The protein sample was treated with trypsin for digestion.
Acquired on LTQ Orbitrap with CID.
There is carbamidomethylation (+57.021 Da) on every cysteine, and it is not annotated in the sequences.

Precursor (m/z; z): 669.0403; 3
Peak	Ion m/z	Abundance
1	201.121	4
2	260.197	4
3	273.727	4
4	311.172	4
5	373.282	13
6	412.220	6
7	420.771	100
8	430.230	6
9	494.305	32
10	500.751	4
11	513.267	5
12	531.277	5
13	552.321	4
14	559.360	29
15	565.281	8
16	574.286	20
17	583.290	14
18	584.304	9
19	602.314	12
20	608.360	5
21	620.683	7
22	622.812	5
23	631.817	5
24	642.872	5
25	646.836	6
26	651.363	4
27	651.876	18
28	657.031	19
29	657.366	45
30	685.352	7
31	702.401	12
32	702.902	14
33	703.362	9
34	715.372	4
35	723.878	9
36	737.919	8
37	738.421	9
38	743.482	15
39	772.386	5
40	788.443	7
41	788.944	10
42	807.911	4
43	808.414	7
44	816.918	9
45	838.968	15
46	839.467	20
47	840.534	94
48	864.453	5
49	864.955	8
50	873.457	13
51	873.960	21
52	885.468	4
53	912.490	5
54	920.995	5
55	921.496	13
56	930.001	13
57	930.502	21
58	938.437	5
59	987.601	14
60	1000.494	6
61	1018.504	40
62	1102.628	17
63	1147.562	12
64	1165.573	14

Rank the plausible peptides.
AGSITTATSLDFPALWLLK (99%)

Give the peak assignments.
y7^2+: 420.771
y7: 840.534
b11: 1018.504
y8^2+: 494.305
y4: 559.360
y15^2+ iso1: 839.467
y11^2+: 651.876
y9: 1102.628
y15^2+: 838.968
y6: 743.482
y12^2+ iso1: 702.902
y8: 987.601
b12: 1165.573
y3: 373.282
b7: 602.314
b12-H2O: 1147.562
y12^2+: 702.401
y14^2+ iso1: 788.944
b7-H2O: 584.304
b8: 703.362
y13^2+ iso1: 738.421
y13^2+: 737.919
b8-H2O: 685.352
y14^2+: 788.443
b5: 430.230
b11-H2O: 1000.494
b5-H2O: 412.220
b6: 531.277
y10^2+: 608.360
y11-H2O^2+: 642.872
b6-H2O: 513.267
b9-H2O: 772.386
b4-H2O: 311.172
y2: 260.197
b10-H2O: 885.468

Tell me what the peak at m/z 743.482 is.
It is y6 at m/z 743.482: the last 6 residues (ALWLLK), charge 1+.

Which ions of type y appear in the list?
y2, y3, y4, y6, y7, y8, y9, y10, y11, y12, y13, y14 and y15.

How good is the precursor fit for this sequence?
The computed m/z is 669.0383; the error is therefore +2.9 ppm.

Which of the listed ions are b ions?
b5, b6, b7, b8, b11 and b12.